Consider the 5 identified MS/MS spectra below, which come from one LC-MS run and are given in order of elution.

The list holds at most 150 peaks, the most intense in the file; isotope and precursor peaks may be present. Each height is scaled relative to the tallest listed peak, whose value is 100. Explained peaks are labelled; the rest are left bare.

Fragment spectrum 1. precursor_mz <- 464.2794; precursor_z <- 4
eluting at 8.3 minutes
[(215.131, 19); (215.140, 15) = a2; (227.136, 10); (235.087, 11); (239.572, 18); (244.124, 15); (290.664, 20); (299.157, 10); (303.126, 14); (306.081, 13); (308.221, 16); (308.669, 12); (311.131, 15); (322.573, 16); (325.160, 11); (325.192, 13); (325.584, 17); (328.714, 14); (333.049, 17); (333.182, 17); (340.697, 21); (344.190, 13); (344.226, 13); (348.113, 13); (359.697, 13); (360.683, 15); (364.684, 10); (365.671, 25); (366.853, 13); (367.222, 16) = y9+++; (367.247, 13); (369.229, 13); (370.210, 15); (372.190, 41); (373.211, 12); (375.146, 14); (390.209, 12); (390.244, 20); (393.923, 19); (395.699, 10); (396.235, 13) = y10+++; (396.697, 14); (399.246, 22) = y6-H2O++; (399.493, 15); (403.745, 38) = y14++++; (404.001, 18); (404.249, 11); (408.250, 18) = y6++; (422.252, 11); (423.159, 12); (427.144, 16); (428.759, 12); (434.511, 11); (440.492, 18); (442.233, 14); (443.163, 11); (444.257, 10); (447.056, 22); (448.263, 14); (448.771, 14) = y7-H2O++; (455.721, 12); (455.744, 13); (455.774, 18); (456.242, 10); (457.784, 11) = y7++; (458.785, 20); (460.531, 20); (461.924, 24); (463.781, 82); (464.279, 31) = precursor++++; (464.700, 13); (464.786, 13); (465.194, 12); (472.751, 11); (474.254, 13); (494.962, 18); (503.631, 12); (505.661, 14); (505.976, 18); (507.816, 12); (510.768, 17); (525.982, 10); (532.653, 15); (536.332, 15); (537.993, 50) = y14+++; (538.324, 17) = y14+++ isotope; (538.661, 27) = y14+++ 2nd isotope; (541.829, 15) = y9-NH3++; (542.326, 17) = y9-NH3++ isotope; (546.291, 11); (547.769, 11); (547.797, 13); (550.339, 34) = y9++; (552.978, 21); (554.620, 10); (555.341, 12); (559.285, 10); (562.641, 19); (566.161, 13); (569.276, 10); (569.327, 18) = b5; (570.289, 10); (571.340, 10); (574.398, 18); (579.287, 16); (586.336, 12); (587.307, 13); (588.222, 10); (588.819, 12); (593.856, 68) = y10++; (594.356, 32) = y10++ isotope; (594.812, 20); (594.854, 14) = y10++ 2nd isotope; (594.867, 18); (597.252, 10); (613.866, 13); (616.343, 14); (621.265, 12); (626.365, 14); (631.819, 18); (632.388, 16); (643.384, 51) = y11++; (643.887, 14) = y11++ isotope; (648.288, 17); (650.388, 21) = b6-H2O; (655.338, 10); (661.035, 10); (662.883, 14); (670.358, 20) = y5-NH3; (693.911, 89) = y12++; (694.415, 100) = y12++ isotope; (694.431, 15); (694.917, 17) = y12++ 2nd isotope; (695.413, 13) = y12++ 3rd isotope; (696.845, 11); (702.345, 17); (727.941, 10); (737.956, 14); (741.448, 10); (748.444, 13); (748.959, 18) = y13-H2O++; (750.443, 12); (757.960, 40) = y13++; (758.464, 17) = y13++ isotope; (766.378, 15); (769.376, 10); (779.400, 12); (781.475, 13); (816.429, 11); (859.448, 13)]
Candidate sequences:
* ELPKTVSGKVKRNELR [90%]
Modified residues: none
Protein: Acyl-coenzyme A synthetase ACSM3, mitochondrial (Acsm3, Q3UNX5)
Protein positions: 558-573
Precursor neutral mass: 1853.088 Da

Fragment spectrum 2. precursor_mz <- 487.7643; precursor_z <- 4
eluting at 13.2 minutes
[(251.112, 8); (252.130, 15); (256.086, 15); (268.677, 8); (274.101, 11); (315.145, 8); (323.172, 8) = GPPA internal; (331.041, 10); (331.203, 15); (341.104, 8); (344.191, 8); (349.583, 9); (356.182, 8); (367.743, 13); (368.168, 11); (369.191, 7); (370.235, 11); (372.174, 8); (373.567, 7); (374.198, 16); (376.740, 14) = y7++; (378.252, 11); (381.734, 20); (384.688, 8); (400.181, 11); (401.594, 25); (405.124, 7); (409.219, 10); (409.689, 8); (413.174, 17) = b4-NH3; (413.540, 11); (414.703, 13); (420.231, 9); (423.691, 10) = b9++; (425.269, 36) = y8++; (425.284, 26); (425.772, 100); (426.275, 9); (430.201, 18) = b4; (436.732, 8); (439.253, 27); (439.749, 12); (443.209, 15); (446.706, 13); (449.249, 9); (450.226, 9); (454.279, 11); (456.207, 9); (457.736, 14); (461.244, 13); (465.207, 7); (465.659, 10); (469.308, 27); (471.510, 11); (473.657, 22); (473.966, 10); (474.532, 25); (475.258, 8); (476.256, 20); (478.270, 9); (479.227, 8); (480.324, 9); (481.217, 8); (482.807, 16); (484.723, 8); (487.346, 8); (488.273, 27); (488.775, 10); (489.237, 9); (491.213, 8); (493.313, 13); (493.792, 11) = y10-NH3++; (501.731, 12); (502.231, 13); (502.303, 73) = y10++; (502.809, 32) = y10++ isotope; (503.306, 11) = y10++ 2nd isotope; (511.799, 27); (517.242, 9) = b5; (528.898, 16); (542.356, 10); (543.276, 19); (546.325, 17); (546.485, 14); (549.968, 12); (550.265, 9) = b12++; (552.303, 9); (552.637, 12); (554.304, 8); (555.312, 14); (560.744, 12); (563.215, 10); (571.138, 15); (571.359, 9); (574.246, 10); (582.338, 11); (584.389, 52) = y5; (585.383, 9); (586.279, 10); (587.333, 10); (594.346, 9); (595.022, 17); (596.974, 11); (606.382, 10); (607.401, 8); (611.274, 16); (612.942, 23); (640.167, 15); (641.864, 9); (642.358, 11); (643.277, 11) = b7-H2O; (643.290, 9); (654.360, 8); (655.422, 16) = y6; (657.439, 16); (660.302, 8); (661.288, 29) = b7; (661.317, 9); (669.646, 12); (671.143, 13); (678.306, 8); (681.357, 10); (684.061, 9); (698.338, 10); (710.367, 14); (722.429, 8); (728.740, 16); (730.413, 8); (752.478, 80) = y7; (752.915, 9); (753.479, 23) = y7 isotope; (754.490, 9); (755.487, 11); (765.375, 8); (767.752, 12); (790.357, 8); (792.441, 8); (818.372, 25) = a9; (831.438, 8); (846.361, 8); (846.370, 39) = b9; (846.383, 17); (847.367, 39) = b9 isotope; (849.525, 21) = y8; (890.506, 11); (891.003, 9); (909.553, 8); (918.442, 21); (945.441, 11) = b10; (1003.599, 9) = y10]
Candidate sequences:
* GERSSGSQGVPGPPAPARKL [90%]
Modified residues: none
Protein: PDZ domain-containing protein GIPC2 (Gipc2, Q9Z2H7)
Protein positions: 23-42
Precursor neutral mass: 1947.028 Da

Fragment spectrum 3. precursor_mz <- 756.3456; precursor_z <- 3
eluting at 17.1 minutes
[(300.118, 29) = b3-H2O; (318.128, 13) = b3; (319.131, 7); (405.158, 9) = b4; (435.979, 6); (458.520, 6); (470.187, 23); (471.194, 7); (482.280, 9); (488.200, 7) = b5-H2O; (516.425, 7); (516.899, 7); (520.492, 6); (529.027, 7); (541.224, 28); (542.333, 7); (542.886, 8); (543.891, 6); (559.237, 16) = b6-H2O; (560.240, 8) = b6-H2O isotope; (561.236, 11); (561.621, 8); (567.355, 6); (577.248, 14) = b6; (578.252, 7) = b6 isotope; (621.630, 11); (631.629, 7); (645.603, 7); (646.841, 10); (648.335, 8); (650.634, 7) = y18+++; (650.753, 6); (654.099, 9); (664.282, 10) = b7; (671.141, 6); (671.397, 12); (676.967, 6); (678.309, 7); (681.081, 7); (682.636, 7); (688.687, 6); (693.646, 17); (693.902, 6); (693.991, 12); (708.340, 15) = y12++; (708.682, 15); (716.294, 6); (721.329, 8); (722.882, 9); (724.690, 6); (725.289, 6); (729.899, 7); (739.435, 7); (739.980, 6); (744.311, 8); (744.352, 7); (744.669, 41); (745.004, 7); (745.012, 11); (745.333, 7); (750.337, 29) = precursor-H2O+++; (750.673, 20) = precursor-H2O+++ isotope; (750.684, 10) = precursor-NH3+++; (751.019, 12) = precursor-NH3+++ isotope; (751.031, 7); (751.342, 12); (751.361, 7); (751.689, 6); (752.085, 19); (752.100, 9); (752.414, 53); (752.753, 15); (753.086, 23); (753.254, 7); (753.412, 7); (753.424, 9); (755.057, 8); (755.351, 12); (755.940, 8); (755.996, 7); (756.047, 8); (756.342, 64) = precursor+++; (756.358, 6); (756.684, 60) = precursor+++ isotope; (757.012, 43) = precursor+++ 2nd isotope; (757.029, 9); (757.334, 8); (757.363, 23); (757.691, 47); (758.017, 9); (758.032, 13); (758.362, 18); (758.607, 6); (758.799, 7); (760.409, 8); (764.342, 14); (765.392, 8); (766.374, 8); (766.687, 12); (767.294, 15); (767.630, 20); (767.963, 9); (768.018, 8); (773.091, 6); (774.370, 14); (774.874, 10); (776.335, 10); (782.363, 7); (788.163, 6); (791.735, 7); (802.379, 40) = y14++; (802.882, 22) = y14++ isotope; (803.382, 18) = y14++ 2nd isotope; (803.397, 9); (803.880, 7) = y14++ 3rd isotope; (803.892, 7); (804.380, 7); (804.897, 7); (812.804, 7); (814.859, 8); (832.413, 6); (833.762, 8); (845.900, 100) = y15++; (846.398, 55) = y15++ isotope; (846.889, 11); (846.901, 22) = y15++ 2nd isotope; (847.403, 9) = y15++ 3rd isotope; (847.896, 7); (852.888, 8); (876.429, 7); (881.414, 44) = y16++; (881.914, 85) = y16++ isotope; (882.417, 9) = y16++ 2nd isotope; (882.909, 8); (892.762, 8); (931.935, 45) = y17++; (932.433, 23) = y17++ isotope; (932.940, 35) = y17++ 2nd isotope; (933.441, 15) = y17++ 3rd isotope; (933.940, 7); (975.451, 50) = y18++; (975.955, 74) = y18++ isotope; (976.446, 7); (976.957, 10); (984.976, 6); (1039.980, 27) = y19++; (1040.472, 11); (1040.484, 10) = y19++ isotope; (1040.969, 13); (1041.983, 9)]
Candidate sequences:
* STESTASGMQDEVRAVGEEQR [90%]
Modified residues: none
Protein: A-kinase anchor protein 12 (Akap12, Q9WTQ5)
Protein positions: 631-651
Precursor neutral mass: 2266.015 Da

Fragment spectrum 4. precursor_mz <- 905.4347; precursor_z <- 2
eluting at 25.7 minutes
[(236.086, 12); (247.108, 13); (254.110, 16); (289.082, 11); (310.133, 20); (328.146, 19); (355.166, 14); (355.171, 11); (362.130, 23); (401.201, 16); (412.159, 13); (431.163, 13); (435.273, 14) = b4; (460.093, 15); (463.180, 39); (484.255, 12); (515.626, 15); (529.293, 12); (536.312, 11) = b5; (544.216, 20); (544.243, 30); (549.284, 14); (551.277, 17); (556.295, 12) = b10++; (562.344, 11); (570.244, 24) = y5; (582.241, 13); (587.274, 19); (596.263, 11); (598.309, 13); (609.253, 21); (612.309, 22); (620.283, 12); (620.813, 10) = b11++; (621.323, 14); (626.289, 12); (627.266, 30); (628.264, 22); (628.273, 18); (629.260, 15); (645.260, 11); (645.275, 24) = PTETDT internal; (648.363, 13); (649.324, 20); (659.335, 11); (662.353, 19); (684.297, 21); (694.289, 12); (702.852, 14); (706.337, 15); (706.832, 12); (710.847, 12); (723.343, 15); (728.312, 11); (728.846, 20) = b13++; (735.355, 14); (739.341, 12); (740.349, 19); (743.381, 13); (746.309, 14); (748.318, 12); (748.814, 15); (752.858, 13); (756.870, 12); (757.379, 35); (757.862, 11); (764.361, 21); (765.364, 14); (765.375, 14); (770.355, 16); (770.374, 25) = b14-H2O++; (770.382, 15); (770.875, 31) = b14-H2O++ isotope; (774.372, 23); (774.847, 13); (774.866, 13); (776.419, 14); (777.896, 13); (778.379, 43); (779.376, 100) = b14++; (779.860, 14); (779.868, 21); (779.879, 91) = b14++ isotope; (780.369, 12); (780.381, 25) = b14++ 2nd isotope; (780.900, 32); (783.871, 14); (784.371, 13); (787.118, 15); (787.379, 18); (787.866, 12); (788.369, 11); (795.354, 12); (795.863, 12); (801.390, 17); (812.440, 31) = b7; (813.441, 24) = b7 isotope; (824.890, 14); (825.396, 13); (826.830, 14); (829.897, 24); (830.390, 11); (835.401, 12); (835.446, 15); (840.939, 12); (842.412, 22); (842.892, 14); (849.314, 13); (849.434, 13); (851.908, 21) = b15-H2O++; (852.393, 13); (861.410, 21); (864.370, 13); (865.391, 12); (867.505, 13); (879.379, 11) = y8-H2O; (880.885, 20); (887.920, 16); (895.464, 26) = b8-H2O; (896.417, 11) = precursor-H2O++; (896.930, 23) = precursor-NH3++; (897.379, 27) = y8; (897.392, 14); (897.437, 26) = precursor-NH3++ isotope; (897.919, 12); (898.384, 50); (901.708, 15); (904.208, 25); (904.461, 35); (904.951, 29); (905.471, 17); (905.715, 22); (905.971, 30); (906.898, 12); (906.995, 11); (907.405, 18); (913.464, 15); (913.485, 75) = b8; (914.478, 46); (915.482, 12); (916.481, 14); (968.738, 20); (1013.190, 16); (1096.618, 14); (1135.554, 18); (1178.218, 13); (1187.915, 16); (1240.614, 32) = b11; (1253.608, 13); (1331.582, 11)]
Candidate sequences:
* ILAHTEFTPTETDTYA [90%]
Modified residues: none
Protein: Beta-2-microglobulin (B2m, P01887)
Protein positions: 84-99
Precursor neutral mass: 1808.855 Da

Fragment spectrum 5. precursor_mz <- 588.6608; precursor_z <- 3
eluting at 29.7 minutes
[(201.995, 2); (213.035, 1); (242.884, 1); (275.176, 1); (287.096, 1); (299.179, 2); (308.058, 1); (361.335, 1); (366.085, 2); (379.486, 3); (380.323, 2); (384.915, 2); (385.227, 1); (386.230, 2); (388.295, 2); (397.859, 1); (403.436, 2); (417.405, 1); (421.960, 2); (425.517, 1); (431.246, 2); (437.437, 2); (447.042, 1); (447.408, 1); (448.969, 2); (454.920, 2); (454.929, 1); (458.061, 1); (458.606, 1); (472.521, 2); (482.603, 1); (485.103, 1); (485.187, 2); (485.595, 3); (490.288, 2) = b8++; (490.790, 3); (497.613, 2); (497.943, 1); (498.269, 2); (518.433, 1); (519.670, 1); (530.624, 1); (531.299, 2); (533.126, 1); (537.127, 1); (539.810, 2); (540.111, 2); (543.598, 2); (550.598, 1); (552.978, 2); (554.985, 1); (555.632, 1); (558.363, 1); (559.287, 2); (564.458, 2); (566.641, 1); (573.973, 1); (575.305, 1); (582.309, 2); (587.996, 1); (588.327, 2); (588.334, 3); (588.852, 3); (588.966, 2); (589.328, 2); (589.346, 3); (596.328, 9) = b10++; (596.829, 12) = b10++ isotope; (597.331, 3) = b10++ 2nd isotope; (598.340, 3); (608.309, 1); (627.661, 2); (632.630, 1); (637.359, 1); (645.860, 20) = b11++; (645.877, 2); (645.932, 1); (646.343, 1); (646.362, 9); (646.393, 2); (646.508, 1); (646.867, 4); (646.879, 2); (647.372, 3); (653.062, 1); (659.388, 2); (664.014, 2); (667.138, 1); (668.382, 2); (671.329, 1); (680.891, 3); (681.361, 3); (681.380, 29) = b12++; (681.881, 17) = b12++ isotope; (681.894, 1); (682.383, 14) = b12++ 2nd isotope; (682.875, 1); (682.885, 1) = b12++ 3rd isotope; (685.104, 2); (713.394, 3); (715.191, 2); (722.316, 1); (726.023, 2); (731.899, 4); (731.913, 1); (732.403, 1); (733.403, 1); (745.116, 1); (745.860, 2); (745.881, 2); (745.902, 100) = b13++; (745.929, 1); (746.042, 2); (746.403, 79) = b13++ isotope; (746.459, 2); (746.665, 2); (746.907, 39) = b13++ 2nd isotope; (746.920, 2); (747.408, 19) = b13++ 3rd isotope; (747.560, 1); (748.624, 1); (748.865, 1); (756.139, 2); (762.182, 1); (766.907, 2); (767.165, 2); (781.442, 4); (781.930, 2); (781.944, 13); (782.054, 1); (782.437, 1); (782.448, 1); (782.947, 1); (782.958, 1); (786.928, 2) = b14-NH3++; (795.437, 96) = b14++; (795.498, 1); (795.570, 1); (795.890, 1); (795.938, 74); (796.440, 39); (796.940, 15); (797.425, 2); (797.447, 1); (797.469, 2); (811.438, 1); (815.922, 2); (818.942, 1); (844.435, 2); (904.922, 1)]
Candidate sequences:
* LRDIPRVEPDVAEVVG [90%]
Modified residues: none
Protein: Acyl-coenzyme A diphosphatase NUDT19 (Nudt19, P11930)
Protein positions: 200-215
Precursor neutral mass: 1762.961 Da

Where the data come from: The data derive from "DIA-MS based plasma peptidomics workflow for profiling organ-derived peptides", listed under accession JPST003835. Source organism: Mus musculus. Conditions of this sample: material: kidney; extract: endogenous peptide extract. Digestion protocol: none (no protease). Acquired on timsTOF HT.